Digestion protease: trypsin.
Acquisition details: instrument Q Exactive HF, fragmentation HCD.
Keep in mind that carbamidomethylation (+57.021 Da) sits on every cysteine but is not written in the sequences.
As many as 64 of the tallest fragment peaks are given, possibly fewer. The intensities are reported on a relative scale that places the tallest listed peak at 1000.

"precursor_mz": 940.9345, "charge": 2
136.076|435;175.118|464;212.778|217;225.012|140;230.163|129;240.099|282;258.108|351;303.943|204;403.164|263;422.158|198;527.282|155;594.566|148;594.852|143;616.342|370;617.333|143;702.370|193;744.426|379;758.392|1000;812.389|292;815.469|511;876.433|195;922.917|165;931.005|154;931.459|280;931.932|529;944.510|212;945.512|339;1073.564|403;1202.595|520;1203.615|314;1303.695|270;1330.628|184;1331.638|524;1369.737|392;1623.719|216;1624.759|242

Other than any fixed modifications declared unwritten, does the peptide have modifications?
Yes. To report: formylation on T7.

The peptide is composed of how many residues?
The peptide has 15 residues.

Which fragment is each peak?
175.118 [y1], 616.342 [y5], 744.426 [y6], 815.469 [y7], 944.510 [y8], 1073.564 [y9], 1202.595 [y10], 1331.638 [y11], 258.108 [b2], 240.099 [b2-H2O], 403.164 [b3-H2O], 931.932 [precursor-H2O^2+], 136.076 [Imm-Y]

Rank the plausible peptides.
* EQYEEET(fo)EAKAELQR (90%)

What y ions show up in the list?
y1, y5, y6, y7, y8, y9, y10 and y11.